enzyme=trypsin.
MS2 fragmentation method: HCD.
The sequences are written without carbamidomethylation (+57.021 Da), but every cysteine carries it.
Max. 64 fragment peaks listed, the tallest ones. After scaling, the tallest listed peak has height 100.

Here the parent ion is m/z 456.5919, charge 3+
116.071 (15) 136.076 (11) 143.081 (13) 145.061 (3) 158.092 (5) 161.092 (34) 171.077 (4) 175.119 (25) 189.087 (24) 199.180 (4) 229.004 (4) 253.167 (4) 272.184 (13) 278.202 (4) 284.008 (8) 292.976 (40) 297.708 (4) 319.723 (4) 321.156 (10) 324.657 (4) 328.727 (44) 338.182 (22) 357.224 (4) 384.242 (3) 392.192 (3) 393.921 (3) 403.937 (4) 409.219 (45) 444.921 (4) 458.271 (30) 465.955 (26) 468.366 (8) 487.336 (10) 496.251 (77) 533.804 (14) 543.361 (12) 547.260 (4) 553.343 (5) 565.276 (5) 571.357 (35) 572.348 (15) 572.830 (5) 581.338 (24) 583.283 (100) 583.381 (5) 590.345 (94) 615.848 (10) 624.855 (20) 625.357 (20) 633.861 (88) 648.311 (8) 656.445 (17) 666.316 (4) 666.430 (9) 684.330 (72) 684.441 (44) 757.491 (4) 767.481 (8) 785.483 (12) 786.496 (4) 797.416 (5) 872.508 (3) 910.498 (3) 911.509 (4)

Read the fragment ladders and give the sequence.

The precursor at m/z 456.5919 with charge 3+ has a neutral mass of 1366.754 Da.

y series, C-terminal end first, starting from the mass of water plus a proton (19.018):
y1 175.119: +156.101 = R
y2 338.182: +163.063 = Y
y3 409.219: +71.037 = A
y4 496.251: +87.032 = S
y5 583.283: +87.032 = S
y6 684.330: +101.047 = T
y7 797.416: +113.086 = L/I
y8 910.498: +113.082 = L/I
Remaining mass between the last y ion and MH+: 457.26 = a stretch of undetermined residues

b ladder (N-terminus first), start = proton (1.007):
b2 189.087: +188.080 = tentatively G + M, or S + T, order unknown
b4 458.271: +269.184 = tentatively L/I + R, order unknown
b5 571.357: +113.086 = L/I
b6 684.441: +113.084 = L/I
b7 785.483: +101.042 = T

Partial sequence: [188.080 Da][269.184 Da]LLTSSAYR. L stands for leucine or isoleucine, which have the same mass.

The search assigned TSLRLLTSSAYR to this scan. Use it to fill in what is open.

188.080 Da is TS, whose residues add up to 188.080.
269.184 Da is LR, whose residues add up to 269.185.
The peptide's calculated mass is 1366.757 Da.

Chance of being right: 99%
Marked peaks:
* 583.28 = y5
* 590.35 = y10++
* 633.86 = y11++
* 496.25 = y4
* 684.33 = y6
* 409.22 = y3
* 684.44 = b6
* 571.36 = b5
* 161.09 = a2
* 458.27 = b4
* 175.12 = y1
* 581.34 = y10-H2O++
* 189.09 = b2
* 338.18 = y2
* 625.36 = y11-H2O++ M+1
* 624.86 = y11-H2O++
* 656.45 = a6
* 533.80 = y9++
* 785.48 = b7
* 543.36 = a5
* 136.08 = immonium Y
* 321.16 = y2-NH3
* 666.43 = b6-H2O
* 767.48 = b7-H2O
* 565.28 = y5-H2O
* 797.42 = y7
* 553.34 = b5-H2O
* 158.09 = y1-NH3
* 666.32 = y6-H2O
* 757.49 = a7
* 171.08 = b2-H2O
* 357.22 = internal-SLR
* 392.19 = y3-NH3
* 384.24 = b7-H2O++
* 910.50 = y8